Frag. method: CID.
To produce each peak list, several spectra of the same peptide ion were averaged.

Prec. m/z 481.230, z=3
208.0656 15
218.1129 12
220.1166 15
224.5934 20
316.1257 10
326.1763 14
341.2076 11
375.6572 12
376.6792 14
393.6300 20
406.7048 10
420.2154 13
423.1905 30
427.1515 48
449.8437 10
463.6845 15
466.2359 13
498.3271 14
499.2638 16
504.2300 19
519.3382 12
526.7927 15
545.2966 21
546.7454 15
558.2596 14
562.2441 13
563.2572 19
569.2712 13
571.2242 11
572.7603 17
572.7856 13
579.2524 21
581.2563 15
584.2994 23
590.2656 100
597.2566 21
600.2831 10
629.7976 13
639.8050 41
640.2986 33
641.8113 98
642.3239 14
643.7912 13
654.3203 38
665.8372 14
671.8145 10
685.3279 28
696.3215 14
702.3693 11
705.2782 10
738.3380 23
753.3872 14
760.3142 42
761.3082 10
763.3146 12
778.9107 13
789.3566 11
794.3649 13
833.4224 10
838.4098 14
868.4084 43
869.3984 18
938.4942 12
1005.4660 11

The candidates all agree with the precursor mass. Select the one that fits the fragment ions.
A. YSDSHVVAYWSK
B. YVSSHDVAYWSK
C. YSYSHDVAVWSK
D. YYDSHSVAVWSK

B
For the b and y ions, the match counts are 4 for A, 8 for B, 2 for C and 3 for D.

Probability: 99%
Labelled peaks:
m/z 590.2656: y10++
m/z 427.1515: int(SSHD)
m/z 868.4084: y7
m/z 639.8050: y11++
m/z 654.3203: y5
m/z 640.2986: y11++ iso1
m/z 423.1905: int(HDVA)
m/z 869.3984: y7 iso1
m/z 546.7454: y9++
m/z 581.2563: y10-H2O++
m/z 753.3872: y6
m/z 420.2154: y3
m/z 1005.4660: y8